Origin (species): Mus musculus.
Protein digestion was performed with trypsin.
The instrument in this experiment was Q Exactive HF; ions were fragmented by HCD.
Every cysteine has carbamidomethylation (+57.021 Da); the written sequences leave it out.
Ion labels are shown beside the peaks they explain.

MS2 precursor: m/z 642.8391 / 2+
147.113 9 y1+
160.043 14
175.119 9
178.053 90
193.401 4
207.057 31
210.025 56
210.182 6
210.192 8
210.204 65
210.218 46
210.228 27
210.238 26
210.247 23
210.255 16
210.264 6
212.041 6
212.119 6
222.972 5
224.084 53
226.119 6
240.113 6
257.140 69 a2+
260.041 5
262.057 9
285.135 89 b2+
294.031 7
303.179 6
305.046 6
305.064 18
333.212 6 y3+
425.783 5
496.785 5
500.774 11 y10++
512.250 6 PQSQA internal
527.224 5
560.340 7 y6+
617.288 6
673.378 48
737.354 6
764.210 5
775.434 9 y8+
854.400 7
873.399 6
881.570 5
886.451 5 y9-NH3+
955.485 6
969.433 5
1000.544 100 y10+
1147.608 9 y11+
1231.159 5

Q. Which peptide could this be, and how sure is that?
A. HFPQSQAGVSVK (99%)

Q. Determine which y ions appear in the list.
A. y1, y3, y6, y8, y10 and y11.

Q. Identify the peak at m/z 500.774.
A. The peak at m/z 500.774 is assigned to y10++, which represents the last 10 residues (PQSQAGVSVK), charge 2+.

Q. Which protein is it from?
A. Cathepsin O (Ctso, Q8BM88), residues 197 to 208.

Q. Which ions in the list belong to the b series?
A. b2.